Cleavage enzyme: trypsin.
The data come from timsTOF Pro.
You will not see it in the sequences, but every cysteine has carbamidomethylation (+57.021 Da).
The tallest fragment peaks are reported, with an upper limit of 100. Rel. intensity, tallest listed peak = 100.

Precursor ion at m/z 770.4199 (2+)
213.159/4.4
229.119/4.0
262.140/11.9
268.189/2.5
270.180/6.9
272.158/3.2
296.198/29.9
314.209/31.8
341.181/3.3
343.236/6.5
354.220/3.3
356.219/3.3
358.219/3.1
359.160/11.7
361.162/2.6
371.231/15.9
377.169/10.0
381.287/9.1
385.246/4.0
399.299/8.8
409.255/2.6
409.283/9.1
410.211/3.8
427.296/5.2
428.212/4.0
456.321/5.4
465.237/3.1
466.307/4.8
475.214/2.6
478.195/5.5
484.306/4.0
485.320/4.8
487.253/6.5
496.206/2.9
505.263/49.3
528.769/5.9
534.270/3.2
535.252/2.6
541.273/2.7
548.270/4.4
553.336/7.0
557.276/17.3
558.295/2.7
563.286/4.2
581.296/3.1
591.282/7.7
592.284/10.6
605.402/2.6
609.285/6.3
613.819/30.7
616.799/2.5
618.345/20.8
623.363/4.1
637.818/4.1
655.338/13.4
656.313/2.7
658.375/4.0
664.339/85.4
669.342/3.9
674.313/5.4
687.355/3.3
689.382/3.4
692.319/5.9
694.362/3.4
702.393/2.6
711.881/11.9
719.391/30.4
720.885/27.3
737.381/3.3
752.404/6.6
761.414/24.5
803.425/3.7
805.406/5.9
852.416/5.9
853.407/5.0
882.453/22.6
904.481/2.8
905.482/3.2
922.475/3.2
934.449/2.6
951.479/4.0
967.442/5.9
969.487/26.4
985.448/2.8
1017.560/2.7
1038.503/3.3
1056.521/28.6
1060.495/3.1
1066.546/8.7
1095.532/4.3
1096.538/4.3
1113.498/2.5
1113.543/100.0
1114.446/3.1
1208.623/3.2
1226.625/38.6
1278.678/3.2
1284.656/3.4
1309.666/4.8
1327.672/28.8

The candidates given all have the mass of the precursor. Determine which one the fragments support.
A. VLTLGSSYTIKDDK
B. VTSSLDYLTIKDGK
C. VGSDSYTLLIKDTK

Final answer: A, VLTLGSSYTIKDDK. For the b and y ions, the match counts are 23 for A, 1 for B and 2 for C.

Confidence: 0.99
Assigned peaks: 262.140 y2, 377.169 y3, 505.263 y4, 618.345 y5, 719.391 y6, 882.453 y7, 969.487 y8, 1056.521 y9, 528.769 y9²⁺, 1113.543 y10, 557.276 y10²⁺, 1226.625 y11, 613.819 y11²⁺, 1327.672 y12, 664.339 y12²⁺, 720.885 y13²⁺, 213.159 b2, 314.209 b3, 427.296 b4, 484.306 b5, 658.375 b7, 922.475 b9, 1278.678 b12, 359.160 y3-H2O, 487.253 y4-H2O, 951.479 y8-H2O, 1038.503 y9-H2O, 1095.532 y10-H2O, 1096.538 y10-NH3, 548.270 y10-H2O²⁺, 1208.623 y11-H2O, 1309.666 y12-H2O, 655.338 y12-H2O²⁺, 711.881 y13-H2O²⁺, 296.198 b3-H2O, 409.283 b4-H2O, 466.307 b5-H2O, 553.336 b6-H2O, 803.425 b8-H2O, 904.481 b9-H2O, 1017.560 b10-H2O, 399.299 a4, 456.321 a5, 761.414 prec-H2O²⁺, 272.158 TLG internal, 343.236 TIK internal, 385.246 LTLG internal, 465.237 SYTI internal, 905.482 b9-H2O 13C